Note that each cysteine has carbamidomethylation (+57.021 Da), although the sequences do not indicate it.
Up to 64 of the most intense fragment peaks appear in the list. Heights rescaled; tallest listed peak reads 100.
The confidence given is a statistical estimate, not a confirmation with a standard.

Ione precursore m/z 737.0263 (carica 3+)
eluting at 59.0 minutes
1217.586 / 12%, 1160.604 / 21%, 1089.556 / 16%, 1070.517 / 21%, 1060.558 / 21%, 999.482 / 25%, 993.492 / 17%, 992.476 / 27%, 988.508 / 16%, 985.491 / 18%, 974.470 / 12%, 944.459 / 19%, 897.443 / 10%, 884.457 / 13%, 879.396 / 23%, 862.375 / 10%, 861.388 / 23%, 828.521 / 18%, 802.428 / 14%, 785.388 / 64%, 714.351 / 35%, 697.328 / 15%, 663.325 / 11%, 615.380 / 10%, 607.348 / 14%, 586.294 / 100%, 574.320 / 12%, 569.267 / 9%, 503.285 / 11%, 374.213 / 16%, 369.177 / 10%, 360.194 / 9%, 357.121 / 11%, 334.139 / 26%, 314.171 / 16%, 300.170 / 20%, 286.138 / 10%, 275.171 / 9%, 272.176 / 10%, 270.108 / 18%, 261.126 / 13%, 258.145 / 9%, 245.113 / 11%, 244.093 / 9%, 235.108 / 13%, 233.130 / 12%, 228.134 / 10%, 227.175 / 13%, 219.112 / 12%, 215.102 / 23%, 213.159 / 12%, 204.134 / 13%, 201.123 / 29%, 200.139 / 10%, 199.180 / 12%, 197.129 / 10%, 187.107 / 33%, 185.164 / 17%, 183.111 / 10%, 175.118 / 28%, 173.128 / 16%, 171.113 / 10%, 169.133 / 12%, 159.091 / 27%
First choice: M[Oxidation]LVGM[Oxidation]VDTIFADVAQPDQAR (99%)
Theoretical neutral mass: 2208.0555 Da | Matched intensity: 56% | Backbone bonds with an ion: 13 of 19 | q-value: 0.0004 | Observed mass: 2208.057 Da | Order not shown by the fragments: M1-L2, G4-V6, D7-T8, P16-D17, Q18-A19
Explained peaks:
1217.586 / 12% = y11+, 1160.604 / 21% = ?, 1089.556 / 16% = ?, 1070.517 / 21% = y10+, 1060.558 / 21% = ?, 999.482 / 25% = y9+, 993.492 / 17% = ?, 992.476 / 27% = b9+, 988.508 / 16% = ?, 985.491 / 18% = ?, 974.470 / 12% = b9-H2O+, 944.459 / 19% = ?, 897.443 / 10% = ?, 884.457 / 13% = y8+, 879.396 / 23% = b8+, 862.375 / 10% = ?, 861.388 / 23% = b8-H2O+, 828.521 / 18% = ?, 802.428 / 14% = ?, 785.388 / 64% = y7+, 714.351 / 35% = y6+, 697.328 / 15% = y6-NH3+, 663.325 / 11% = b6+, 615.380 / 10% = ?, 607.348 / 14% = ?, 586.294 / 100% = y5+, 574.320 / 12% = ?, 569.267 / 9% = y5-NH3+, 503.285 / 11% = ?, 374.213 / 16% = y3+, 369.177 / 10% = ?, 360.194 / 9% = b3+, 357.121 / 11% = ?, 334.139 / 26% = internal FAD, 314.171 / 16% = ?, 300.170 / 20% = ?, 286.138 / 10% = internal ADV, 275.171 / 9% = ?, 272.176 / 10% = ?, 270.108 / 18% = ?, 261.126 / 13% = b2+, 258.145 / 9% = ?, 245.113 / 11% = ?, 244.093 / 9% = internal DQ, 235.108 / 13% = ?, 233.130 / 12% = a2+, 228.134 / 10% = ?, 227.175 / 13% = ?, 219.112 / 12% = internal FA, 215.102 / 23% = internal VD, 213.159 / 12% = internal LV, 204.134 / 13% = ?, 201.123 / 29% = ?, 200.139 / 10% = ?, 199.180 / 12% = ?, 197.129 / 10% = b2-CH4SO+, 187.107 / 33% = internal VD-CO, 185.164 / 17% = internal LV-CO, 183.111 / 10% = ?, 175.118 / 28% = y1+, 173.128 / 16% = ?, 171.113 / 10% = internal VA, 169.133 / 12% = ?, 159.091 / 27% = ?

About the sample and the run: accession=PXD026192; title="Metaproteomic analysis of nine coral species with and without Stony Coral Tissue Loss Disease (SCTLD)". Sample details: organism: Meandrina meandrites; material: coral nubbin (tissue with skeleton). The protease used was trypsin. Which instrument? Orbitrap Fusion Lumos.